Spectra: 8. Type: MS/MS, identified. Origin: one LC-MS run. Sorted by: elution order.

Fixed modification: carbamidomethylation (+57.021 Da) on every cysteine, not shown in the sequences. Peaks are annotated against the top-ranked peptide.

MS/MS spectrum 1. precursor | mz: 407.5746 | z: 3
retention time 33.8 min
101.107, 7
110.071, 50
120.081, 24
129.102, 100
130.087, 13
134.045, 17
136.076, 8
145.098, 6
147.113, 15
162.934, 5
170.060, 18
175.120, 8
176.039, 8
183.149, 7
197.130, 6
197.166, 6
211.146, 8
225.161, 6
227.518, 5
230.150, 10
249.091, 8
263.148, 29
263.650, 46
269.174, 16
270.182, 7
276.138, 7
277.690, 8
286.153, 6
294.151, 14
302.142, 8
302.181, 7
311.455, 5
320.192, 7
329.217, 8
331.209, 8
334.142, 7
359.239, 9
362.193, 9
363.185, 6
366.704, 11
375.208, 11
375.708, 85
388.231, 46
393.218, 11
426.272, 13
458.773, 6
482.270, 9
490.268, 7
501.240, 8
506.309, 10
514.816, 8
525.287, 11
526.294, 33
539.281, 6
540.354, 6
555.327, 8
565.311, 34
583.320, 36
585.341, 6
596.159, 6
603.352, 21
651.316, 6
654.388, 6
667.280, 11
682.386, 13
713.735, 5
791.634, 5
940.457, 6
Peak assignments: 147.113 [y1 +K]; 294.151 [y2 +M[+15.9949]]; 393.218 [y3 +V]; 506.309 [y4 +L]; 603.352 [y5 +P]; 302.181 [y5^2+]; 490.268 [b4]; 129.102 [y1-18]; 130.087 [y1-17]; 230.150 [y2-64]; 276.138 [y2-18]; 329.217 [y3-64]; 375.208 [y3-18]; 270.182 [y5-64^2+]; 225.161 [b2-17]; 426.272 [b4-64]; 101.107 [a1]
Peptide candidates:
1. KLTM[+15.9949]KPLVM[+15.9949]K | highly likely
Calculated monoisotopic mass: 1219.7032 Da
Bond coverage: 6 of 9
Organism: Saccharomyces cerevisiae

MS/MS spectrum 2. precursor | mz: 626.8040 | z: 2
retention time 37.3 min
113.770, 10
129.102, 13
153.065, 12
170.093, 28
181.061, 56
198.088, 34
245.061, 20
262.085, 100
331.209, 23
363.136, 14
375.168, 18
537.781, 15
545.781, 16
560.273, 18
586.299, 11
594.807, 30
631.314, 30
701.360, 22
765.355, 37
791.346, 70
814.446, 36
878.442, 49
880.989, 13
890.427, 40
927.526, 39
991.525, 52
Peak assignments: 765.355 [y6]; 878.442 [y7 +L]; 991.525 [y8 +L]; 262.085 [b2 +NM[+15.9949]]; 375.168 [b3 +L]; 129.102 [y1-18]; 701.360 [y6-64]; 814.446 [y7-64]; 927.526 [y8-64]; 198.088 [b2-64]; 245.061 [b2-17]; 594.807 [prec-64^2+]
Peptide candidates:
1. NM[+15.9949]LLDM[+15.9949]NNKK | highly likely
Calculated monoisotopic mass: 1251.5951 Da
Bond coverage: 3 of 9
Organism: Saccharomyces cerevisiae

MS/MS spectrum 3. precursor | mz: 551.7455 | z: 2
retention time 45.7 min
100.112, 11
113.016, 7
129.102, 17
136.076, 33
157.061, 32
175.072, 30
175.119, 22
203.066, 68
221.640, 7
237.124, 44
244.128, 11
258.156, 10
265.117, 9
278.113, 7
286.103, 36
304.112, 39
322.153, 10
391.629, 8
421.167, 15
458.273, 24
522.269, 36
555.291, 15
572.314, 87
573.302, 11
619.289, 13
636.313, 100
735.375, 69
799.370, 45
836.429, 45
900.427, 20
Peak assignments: 175.119 [y1 +R]; 322.153 [y2 +M[+15.9949]]; 522.269 [y4 +SI]; 636.313 [y5 +N]; 799.370 [y6 +Y]; 900.427 [y7 +T]; 203.066 [b2 +SD]; 304.112 [b3 +T]; 258.156 [y2-64]; 458.273 [y4-64]; 572.314 [y5-64]; 619.289 [y5-17]; 735.375 [y6-64]; 836.429 [y7-64]; 286.103 [b3-18]; 175.072 [a2]; 237.124 [int TY-28]; 265.117 [int TY]; 278.113 [int YN]; 136.076 [imm Y]
Peptide candidates:
1. SDTYNSIM[+15.9949]R | almost certain
Calculated monoisotopic mass: 1101.4761 Da
Bond coverage: 6 of 8
Organism: Saccharomyces cerevisiae

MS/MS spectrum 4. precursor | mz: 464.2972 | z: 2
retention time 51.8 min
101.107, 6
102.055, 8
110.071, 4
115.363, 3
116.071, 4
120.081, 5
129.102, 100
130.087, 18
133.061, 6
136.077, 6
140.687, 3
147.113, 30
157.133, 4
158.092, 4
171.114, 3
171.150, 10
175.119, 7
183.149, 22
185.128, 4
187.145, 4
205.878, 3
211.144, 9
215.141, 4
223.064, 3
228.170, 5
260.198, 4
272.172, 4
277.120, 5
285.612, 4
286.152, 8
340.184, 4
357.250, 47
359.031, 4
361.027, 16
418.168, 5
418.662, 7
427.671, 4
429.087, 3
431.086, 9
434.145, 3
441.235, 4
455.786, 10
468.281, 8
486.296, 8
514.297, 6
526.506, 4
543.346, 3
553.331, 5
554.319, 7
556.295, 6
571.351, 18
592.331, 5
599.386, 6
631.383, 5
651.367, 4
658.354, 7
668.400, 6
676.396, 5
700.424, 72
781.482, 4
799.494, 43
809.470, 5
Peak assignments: 147.113 [y1 +K]; 260.198 [y2 +I]; 357.250 [y3 +P]; 486.296 [y4 +E]; 599.386 [y5 +I]; 700.424 [y6 +T]; 799.494 [y7 +V]; 228.170 [b2 +KV]; 571.351 [b5 +TIE]; 668.400 [b6 +P]; 781.482 [b7 +I]; 129.102 [y1-18]; 130.087 [y1-17]; 468.281 [y4-18]; 211.144 [b2-17]; 553.331 [b5-18]; 554.319 [b5-17]; 651.367 [b6-17]; 101.107 [a1]; 455.786 [prec-17^2+]; 187.145 [int TI-28]; 215.141 [int TI]; 441.235 [int TIEP]; 102.055 [imm E]
Peptide candidates:
1. KVTIEPIK | almost certain
Calculated monoisotopic mass: 926.5801 Da
Bond coverage: 7 of 7
Organism: Saccharomyces cerevisiae

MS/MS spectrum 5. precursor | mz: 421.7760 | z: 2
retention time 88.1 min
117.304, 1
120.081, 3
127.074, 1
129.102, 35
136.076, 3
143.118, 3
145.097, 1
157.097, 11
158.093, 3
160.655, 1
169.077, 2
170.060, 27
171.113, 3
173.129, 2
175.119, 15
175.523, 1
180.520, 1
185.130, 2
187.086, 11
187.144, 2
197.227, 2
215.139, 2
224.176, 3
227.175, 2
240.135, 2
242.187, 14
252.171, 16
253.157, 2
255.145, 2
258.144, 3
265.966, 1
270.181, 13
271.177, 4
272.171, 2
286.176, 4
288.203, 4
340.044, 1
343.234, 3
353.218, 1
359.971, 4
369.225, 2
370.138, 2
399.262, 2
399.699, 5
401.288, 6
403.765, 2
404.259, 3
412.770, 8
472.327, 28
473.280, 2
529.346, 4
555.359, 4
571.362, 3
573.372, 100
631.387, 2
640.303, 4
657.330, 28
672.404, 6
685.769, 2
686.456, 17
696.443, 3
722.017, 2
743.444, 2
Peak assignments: 175.119 [y1 +R]; 288.203 [y2 +I]; 401.288 [y3 +L]; 472.327 [y4 +A]; 242.187 [b2 +KI]; 555.359 [b5 +EAL]; 158.093 [y1-17]; 271.177 [y2-17]; 696.443 [y6-18]; 224.176 [b2-18]; 353.218 [b3-18]; 343.234 [a3]; 412.770 [prec-18^2+]
Peptide candidates:
1. KIEALIR | almost certain
Calculated monoisotopic mass: 841.5385 Da
Bond coverage: 5 of 6
Organism: Saccharomyces cerevisiae

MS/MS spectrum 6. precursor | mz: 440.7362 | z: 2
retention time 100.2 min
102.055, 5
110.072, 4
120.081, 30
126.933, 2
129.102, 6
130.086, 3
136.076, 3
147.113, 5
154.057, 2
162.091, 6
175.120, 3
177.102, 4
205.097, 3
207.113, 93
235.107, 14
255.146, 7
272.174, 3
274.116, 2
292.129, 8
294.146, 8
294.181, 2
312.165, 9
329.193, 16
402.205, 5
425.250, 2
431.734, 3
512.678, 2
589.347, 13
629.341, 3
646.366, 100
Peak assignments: 175.120 [y1 +R]; 272.174 [y2 +P]; 329.193 [y3 +G]; 589.347 [y5 +FL]; 646.366 [y6 +G]; 235.107 [b2 +SF]; 292.129 [b3 +G]; 255.146 [y2-17]; 312.165 [y3-17]; 425.250 [y4-17]; 629.341 [y6-17]; 274.116 [b3-18]; 207.113 [a2]; 431.734 [prec-18^2+]; 177.102 [int FG-28]; 205.097 [int FG]; 120.081 [imm F]
Peptide candidates:
1. SFGFLGPR | almost certain
Calculated monoisotopic mass: 879.4603 Da
Bond coverage: 5 of 7
Organism: Saccharomyces cerevisiae

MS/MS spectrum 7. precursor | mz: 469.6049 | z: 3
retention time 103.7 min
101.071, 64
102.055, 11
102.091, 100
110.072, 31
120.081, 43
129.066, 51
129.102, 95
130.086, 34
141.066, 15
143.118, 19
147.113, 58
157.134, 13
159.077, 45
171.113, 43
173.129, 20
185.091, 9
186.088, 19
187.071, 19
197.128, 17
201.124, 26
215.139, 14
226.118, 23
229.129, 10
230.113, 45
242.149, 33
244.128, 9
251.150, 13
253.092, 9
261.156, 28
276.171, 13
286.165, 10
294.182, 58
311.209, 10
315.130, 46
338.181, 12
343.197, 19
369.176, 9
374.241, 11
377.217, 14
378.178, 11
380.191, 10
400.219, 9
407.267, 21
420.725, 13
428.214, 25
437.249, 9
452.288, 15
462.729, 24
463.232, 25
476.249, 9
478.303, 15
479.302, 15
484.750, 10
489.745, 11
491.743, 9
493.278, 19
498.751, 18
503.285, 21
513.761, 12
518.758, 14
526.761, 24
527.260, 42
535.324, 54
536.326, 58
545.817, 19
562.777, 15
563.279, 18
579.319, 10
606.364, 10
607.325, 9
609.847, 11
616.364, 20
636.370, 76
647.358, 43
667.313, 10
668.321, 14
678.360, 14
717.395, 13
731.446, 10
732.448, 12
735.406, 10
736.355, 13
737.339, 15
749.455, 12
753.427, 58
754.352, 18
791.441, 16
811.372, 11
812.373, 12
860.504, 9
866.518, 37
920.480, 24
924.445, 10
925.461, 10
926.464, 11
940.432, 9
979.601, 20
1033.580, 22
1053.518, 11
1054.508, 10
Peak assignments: 147.113 [y1 +K]; 261.156 [y2 +N]; 374.241 [y3 +I]; 503.285 [y4 +E]; 616.364 [y5 +L]; 753.427 [y6 +H]; 377.217 [y6^2+]; 866.518 [y7 +I]; 979.601 [y8 +L]; 647.358 [y11^2+ +GEQ]; 171.113 [b2 +LG]; 428.214 [b4 +EQ]; 791.441 [b7 +LIH]; 1033.580 [b9 +LE]; 129.102 [y1-18]; 130.086 [y1-17]; 244.128 [y2-17]; 735.406 [y6-18]; 545.817 [y9-17^2+]; 609.847 [y10-18^2+]; 636.370 [b6-18]; 143.118 [a2]; 400.219 [a4]; 315.130 [int GEQ]; 380.191 [int HLE]; 493.278 [int IHLE]; 101.071 [imm Q]; 102.055 [imm E]; 110.072 [imm H]
Peptide candidates:
1. LGEQLIHLEINK | almost certain
Calculated monoisotopic mass: 1405.7929 Da
Bond coverage: 10 of 11
Organism: Saccharomyces cerevisiae
Likely interfering peptide: GKHDTAGSIGAGALTGALFK/4 at m/z 468.75, with 294.182 [y2]; 407.267 [y3]; 478.303 [y4]; 535.324 [y5]; 667.313 [b7]; 749.455 [y7]; 754.352 [b8]

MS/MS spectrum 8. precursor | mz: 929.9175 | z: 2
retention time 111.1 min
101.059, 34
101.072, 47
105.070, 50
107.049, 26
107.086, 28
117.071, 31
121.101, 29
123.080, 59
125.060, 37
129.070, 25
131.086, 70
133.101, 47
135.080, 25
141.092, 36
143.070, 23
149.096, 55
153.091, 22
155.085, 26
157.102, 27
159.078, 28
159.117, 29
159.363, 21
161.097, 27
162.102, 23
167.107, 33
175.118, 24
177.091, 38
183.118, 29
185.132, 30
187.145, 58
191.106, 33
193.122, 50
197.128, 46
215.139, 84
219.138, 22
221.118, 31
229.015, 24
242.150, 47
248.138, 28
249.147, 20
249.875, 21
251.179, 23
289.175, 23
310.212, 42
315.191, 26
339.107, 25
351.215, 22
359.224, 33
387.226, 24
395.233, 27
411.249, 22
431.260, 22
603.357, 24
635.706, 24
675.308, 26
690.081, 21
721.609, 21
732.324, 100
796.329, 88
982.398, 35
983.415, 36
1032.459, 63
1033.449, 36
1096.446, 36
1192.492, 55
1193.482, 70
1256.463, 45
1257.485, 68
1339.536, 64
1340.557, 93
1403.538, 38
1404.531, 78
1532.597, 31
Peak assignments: 175.118 [y1 +R]; 796.329 [y8]; 982.398 [y9 +W]; 1096.446 [y10 +N]; 1256.463 [y11 +C]; 1403.538 [y12 +F]; 215.139 [b2 +IT]; 603.357 [b5 +LQF]; 732.324 [y8-64]; 1339.536 [y12-64]; 197.128 [b2-18]; 310.212 [b3-18]; 187.145 [a2]; 101.072 [imm Q]
Peptide candidates:
1. ITLQFCNWGGSSEGM[+15.9949]R | highly likely
Calculated monoisotopic mass: 1857.8138 Da
Bond coverage: 7 of 15
Organism: Saccharomyces cerevisiae

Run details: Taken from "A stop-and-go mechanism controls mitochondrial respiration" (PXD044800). Species of origin: Saccharomyces cerevisiae. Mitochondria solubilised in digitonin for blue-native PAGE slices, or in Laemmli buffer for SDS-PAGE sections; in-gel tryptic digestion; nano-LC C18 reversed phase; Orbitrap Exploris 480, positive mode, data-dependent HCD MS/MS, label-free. Sample conditions: material: mitochondria. Enzyme: trypsin. Tandem mass spectra were obtained on Orbitrap Exploris 480.